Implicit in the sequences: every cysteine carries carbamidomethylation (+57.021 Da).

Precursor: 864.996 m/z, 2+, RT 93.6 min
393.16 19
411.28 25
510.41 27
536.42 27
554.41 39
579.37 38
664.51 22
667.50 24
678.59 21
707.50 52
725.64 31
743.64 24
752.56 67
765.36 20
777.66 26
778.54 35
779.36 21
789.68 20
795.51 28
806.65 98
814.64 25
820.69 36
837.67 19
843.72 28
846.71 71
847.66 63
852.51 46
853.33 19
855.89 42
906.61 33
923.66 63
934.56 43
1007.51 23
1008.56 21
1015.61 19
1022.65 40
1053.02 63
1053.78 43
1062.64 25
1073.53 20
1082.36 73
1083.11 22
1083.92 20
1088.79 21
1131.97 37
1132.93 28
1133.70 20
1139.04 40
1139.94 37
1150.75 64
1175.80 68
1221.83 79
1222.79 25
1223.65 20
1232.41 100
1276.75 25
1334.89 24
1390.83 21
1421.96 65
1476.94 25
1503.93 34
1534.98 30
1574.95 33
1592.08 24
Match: HGLSLAQVQQITNLAK(+8.01)
ID confidence: 0.99
Mods: a heavy SILAC label on K16 | Elemental formula: C69[13C]6H129N21[15N]2O23 | Cleavages seen: 15 of 15 | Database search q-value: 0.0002 | Protein: Haloacid dehalogenase-like hydrolase (NWMN_2054, A0A0H3K9Q4) | Neutral mass: 1727.977 Da | Order not fixed by the main ion series: none
Assigned peaks: 536.42 y5-H2O+, 554.41 y5+, 579.37 b6+, 667.50 y6+, 707.50 b7+, 752.56 b14++, 777.66 y7-H2O+, 795.51 y7+, 806.65 b8+, 855.89 precursor-H2O++, 923.66 y8+, 934.56 b9+, 1022.65 y9+, 1062.64 b10+, 1150.75 y10+, 1175.80 b11+, 1221.83 y11+, 1222.79 y11+ isotope, 1276.75 b12+, 1334.89 y12+, 1390.83 b13+, 1421.96 y13+, 1503.93 b14+, 1534.98 y14+, 1574.95 b15+, 1592.08 y15+

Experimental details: Biological source: Staphylococcus aureus subsp. aureus str. Newman. The proteins underwent trypsin digestion. The method of fragmentation was CID. Expect fragment mass errors of up to 0.5 m/z.